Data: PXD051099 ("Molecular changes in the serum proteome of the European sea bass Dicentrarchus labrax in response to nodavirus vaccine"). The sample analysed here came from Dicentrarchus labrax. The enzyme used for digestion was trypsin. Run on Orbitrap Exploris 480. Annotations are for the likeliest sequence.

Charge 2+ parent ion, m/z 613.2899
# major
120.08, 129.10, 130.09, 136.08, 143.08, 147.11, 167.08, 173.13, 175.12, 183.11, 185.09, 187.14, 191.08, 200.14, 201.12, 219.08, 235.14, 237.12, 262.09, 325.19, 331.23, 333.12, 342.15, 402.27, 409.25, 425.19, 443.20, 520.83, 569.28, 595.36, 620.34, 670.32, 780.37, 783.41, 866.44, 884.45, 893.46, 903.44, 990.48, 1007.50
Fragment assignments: y1-H2O = 129.10, y1-NH3 = 130.09, y1 = 147.11, a2 = 191.08, b2 = 219.08, y3 = 331.23, b3 = 333.12, y4 = 402.27, y6 = 620.34, y7 = 780.37, y8 = 893.46, y9-NH3 = 990.48, y9 = 1007.50
Best match: SMNLC[+57.0215]SMAALK
Confidence in the match: almost certain, 99%
Elemental formula: C49H88N14O16S3
Share of listed intensity explained: 40%
Cleavages seen: 7 of 10
From protein: Complement component 6, duplicate 2 (LOC127370008, A0A8C4NZE6)
Protein's organism: Dicentrarchus labrax
Observed mass: 1224.565 Da
Order taken from the database: S1-M2, S6-M7, A9-L10